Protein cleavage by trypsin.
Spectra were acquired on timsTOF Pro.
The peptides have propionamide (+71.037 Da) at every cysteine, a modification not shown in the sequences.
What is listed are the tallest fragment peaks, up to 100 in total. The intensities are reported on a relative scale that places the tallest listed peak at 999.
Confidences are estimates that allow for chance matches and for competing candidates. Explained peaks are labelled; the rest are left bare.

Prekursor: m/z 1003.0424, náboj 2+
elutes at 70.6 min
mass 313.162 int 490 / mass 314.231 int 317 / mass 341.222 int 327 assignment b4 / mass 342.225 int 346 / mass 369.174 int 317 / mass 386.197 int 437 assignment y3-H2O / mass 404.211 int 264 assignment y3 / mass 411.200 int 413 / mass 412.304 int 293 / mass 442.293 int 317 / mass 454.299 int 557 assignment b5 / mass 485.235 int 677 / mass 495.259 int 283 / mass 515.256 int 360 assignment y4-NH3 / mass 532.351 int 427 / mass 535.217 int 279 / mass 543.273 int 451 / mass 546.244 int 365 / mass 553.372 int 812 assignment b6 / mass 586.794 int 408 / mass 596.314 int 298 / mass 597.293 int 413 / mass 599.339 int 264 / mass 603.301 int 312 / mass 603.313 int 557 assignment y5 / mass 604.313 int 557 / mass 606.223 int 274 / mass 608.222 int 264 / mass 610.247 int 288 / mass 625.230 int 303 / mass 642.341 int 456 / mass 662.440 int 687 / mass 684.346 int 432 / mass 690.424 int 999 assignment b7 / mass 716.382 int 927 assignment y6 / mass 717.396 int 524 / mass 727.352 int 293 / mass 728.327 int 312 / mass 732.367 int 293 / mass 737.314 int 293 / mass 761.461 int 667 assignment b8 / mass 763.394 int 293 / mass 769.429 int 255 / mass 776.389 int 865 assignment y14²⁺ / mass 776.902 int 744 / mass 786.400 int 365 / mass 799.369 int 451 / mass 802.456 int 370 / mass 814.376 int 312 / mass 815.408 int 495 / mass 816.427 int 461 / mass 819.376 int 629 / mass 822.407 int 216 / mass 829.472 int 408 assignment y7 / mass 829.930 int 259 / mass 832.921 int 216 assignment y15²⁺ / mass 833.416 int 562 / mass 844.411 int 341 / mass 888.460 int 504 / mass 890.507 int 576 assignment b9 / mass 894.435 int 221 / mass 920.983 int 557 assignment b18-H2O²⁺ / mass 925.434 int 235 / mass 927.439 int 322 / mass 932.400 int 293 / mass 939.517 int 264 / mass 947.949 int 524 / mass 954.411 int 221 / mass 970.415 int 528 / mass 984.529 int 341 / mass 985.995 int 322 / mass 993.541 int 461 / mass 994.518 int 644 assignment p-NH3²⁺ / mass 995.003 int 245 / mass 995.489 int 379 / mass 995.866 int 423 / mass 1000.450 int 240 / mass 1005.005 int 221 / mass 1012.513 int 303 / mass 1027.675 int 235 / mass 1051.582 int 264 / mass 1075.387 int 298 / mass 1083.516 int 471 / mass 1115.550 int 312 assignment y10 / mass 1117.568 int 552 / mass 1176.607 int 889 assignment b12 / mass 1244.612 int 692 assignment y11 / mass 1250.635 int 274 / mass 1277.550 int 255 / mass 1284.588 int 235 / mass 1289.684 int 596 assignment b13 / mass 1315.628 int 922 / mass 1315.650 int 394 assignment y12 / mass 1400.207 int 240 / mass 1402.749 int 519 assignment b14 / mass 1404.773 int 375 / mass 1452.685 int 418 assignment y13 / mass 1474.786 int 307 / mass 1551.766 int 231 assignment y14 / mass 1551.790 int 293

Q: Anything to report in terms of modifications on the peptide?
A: None to report.

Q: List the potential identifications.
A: {"GAVILVHAENGDLIAQEQK": "high"}

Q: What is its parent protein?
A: Dihydropyrimidinase-related protein 1 (CRMP1, Q14194), residues 192 to 210.

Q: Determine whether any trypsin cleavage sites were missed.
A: The peptide contains none.

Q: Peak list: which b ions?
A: b4, b5, b6, b7, b8, b9, b12, b13 and b14.

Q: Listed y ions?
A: y3, y5, y6, y7, y10, y11, y12, y13, y14 and y15.